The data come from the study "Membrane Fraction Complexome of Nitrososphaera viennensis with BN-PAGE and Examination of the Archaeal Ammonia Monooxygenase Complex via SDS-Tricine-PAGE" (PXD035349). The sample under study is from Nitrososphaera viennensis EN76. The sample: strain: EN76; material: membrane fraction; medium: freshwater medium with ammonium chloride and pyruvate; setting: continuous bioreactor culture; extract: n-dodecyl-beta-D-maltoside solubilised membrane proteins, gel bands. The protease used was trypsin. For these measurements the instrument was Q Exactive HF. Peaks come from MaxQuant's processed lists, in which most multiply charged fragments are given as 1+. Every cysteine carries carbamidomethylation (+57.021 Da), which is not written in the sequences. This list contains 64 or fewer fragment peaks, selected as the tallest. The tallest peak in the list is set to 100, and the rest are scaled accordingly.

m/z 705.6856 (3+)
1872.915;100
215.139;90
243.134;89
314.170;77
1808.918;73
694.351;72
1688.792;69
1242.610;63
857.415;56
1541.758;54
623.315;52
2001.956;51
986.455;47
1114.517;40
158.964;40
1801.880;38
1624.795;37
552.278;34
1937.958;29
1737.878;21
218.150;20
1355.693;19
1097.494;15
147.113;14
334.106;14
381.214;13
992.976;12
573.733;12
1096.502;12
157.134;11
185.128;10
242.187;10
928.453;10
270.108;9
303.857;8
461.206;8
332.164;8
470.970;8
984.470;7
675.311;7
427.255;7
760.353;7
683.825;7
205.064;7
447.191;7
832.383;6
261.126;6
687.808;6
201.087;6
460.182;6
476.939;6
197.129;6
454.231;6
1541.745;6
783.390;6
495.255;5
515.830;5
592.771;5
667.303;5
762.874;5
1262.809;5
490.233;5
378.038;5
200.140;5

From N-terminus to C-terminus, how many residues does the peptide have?
Its length is 19 residues.

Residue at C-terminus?
Lysine, i.e. K.

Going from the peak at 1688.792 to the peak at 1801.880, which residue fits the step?
Observed 113.088, residue mass 113.084, matched to leucine or isoleucine (L/I).

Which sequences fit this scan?
IEALM[Oxidation]GELKQEYAAGNYAK [high, 99%]

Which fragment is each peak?
147.11: y1 +K, 218.15: y2 +A, 381.21: y3 +Y, 495.26: y4 +N, 552.28: y5 +G, 623.32: y6 +A, 694.35: y7 +A, 857.42: y8 +Y, 986.46: y9 +E, 1114.52: y10 +Q, 1242.61: y11 +K, 1355.69: y12 +L, 1541.76: y14 +GE, 1688.79: y15 +M[Oxidation], 1801.88: y16 +L, 1872.92: y17 +A, 2001.96: y18 +E, 243.13: b2 +IE, 314.17: b3 +A, 427.26: b4 +L, 760.35: b7 +M[Oxidation]GE, 200.14: y2-H2O, 1096.50: y10-H2O, 1097.49: y10-NH3, 762.87: y14-NH3²⁺, 1624.80: y15-CH4SO, 1737.88: y16-CH4SO, 1808.92: y17-CH4SO, 928.45: y17-NH3²⁺, 1937.96: y18-CH4SO, 992.98: y18-NH3²⁺, 215.14: a2, 157.13: AL-CO internal, 185.13: AL internal, 201.09: EA internal, 205.06: M[Oxidation]G internal, 242.19: LK internal, 261.13: LM[Oxidation] internal, 332.16: ALM[Oxidation] internal, 334.11: M[Oxidation]GE internal, 447.19: LM[Oxidation]GE internal, 461.21: EALM[Oxidation] internal

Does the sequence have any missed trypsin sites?
Missed after K9; count 1.

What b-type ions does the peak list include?
b2, b3, b4 and b7.